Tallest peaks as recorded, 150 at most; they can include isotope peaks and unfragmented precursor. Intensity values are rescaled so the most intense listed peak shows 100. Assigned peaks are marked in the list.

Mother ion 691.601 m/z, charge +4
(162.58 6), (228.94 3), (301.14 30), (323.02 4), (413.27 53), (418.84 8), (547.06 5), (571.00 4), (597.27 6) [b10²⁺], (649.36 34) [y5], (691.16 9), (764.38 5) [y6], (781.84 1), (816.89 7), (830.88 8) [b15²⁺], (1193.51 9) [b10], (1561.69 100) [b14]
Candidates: {"DFVDHLDHVDPVDGVLLIDPEYLK": "60%"}
Measured neutral mass: 2762.375 Da

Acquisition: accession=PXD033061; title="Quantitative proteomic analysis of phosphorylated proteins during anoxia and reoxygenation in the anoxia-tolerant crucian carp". Sample source (organism): Carassius carassius. Conditions of this sample: material: brain; extract: phosphopeptides (TiO2 enrichment). Enzyme used for proteolysis: trypsin. Measured on Q Exactive.